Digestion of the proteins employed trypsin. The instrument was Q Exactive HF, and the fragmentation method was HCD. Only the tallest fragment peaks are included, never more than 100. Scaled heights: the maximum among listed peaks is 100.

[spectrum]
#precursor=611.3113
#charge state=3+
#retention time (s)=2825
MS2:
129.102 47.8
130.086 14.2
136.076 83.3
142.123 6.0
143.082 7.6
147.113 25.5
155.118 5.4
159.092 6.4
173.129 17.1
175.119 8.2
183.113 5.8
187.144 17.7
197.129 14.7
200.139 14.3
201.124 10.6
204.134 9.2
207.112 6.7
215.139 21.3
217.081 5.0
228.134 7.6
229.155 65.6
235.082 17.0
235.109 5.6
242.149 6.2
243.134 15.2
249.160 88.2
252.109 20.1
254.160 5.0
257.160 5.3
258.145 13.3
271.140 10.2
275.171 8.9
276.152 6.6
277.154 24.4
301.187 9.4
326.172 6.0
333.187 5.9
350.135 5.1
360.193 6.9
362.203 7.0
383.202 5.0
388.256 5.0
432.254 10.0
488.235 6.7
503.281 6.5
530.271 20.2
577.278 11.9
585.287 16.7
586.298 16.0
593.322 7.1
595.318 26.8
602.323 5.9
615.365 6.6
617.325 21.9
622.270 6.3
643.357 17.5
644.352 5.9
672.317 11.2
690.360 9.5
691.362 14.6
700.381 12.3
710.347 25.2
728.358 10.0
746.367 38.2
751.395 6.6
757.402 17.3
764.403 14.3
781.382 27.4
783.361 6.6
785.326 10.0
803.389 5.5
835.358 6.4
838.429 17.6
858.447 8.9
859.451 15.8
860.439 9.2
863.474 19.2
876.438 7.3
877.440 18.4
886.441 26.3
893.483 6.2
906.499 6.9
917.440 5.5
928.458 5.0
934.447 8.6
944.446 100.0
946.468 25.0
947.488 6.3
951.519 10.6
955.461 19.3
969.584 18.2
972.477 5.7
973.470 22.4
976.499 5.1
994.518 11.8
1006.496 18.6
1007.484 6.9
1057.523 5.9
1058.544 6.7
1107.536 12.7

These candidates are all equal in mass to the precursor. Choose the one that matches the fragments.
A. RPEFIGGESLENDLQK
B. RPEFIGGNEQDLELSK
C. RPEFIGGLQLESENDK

It is A, RPEFIGGESLENDLQK. Tally of matched b and y ions: 15 for A, 7 for B and 7 for C.

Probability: 99%
Assigned peaks: 129.102 is y1-H2O, 130.086 is y1-NH3, 147.113 is y1, 228.134 is internal IGG, 254.160 is b2, 257.160 is y2-H2O, 258.145 is y2-NH3, 275.171 is y2, 383.202 is b3, 388.256 is y3, 503.281 is y4, 530.271 is b4, 615.365 is a5, 617.325 is y5, 643.357 is b5, 700.381 is b6, 728.358 is y6-H2O, 746.367 is y6, 757.402 is b7, 858.447 is a8, 859.451 is y7, 886.441 is b8, 955.461 is b9-H2O, 973.470 is b9, 1057.523 is y9-H2O